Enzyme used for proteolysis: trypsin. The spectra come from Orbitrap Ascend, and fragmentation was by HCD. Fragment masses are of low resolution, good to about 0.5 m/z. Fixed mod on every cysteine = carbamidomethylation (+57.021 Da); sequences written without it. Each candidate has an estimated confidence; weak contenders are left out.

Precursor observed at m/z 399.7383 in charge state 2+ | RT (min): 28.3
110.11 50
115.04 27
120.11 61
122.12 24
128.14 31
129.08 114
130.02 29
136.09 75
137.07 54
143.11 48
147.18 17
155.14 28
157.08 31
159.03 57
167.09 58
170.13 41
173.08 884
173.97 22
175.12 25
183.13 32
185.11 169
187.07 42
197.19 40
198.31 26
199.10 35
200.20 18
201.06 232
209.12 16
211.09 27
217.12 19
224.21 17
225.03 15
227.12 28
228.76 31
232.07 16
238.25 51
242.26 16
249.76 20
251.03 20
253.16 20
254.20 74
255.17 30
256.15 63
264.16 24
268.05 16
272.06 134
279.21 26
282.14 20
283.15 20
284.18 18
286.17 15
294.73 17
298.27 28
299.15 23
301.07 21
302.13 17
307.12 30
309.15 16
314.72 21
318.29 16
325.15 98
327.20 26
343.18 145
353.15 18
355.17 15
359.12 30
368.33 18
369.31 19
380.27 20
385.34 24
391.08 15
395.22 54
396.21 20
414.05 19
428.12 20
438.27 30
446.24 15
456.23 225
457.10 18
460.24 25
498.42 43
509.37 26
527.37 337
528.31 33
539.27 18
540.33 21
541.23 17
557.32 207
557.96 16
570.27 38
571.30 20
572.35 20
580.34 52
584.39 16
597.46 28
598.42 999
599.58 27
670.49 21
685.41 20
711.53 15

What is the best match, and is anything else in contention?
1. SLAALASR(+10.01) [99%]

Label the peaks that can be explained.
167.09 [y1-18], 173.08 [a2], 183.13 [b2-18], 185.11 [y1], 201.06 [b2], 272.06 [y2 or b3], 325.15 [b4-18 or y3-18], 343.18 [y3 or b4], 456.23 [y4 or b5], 527.37 [y5], 528.31 [y5 M+1], 580.34 [y6-18], 598.42 [y6], 599.58 [y6 M+1]

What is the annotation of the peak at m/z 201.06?
At m/z 201.06: b2, corresponding to the first 2 residues (SL), charge 1+.